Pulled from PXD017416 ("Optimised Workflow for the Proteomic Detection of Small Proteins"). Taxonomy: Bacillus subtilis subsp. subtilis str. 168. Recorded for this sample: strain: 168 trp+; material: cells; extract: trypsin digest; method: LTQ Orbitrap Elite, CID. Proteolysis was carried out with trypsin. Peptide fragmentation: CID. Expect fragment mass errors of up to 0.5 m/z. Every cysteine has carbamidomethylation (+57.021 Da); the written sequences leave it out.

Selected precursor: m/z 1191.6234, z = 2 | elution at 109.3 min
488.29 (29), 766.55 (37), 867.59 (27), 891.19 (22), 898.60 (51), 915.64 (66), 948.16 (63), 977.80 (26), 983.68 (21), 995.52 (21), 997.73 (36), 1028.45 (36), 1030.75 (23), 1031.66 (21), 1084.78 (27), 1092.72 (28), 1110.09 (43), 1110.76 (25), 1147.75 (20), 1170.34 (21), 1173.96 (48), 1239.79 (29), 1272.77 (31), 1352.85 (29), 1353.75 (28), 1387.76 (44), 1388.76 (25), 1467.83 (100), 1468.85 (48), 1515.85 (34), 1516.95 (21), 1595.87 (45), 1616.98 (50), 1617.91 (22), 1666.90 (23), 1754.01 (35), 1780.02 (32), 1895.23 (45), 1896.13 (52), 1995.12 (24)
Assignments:
m/z 1467.83: b13+
m/z 915.64: y8+
m/z 948.16: b17++
m/z 1896.13: b17+ 13C
m/z 898.60: y8-NH3+
m/z 1616.98: y14+
m/z 1468.85: b13+ 13C
m/z 1595.87: b14+
m/z 1895.23: b17+
m/z 1387.76: y12+
m/z 766.55: b7+
m/z 1028.45: y18++
m/z 997.73: b18++
m/z 1754.01: y15+
m/z 1515.85: y13+
m/z 1780.02: b16+
m/z 1272.77: y11+
m/z 1239.79: b11+
m/z 1352.85: b12+
m/z 488.29: y4+
m/z 1353.75: b12+ 13C
m/z 1092.72: b10-H2O+
m/z 1084.78: y19++
m/z 867.59: b8+
m/z 977.80: y17++
m/z 1388.76: y12+ 13C
m/z 1110.76: b10+
m/z 1666.90: b15+
m/z 1030.75: y9+
m/z 1617.91: y14+ 13C
m/z 995.52: b9+
m/z 1516.95: y13+ 13C
Best candidate: TIITAEHTKDELDQALDVIEK
Conf.: confident, 99%
Runners-up: n/a
Modifications: none; Formula: C103H172N26O38; Mass error: -0.1 ppm; Bonds covered: 16 of 20; Source protein: 8-amino-7-oxononanoate synthase 1 (kbl, O31777); Position in protein: 364-384; Protein's organism: Bacillus subtilis